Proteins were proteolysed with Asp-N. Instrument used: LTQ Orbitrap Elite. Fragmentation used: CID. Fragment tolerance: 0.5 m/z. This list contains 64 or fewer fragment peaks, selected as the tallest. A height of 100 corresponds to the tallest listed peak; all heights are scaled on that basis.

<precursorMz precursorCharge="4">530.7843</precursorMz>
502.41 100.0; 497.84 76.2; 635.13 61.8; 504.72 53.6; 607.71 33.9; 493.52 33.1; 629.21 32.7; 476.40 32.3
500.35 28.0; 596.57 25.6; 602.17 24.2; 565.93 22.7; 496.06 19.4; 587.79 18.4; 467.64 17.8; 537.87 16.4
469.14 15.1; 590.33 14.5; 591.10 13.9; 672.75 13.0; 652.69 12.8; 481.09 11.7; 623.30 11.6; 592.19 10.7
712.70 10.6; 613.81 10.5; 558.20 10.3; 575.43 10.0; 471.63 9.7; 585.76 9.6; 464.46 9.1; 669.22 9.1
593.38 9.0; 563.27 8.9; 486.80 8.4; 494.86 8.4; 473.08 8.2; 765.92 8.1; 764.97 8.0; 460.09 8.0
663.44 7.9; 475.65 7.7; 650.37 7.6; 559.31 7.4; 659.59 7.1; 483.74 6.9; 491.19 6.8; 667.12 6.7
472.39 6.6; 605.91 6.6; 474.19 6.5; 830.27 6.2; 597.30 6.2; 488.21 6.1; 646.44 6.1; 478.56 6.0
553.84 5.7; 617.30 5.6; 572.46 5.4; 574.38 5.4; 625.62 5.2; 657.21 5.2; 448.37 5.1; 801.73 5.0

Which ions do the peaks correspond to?
y5 at 590.33 | y10²⁺ at 587.79 | y11²⁺ at 652.69 | y13²⁺ at 764.97 | y15³⁺ at 607.71 | b10²⁺ at 565.93 | b13²⁺ at 765.92

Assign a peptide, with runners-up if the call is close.
DGKYQPKEAILRMKQDLS (0.99)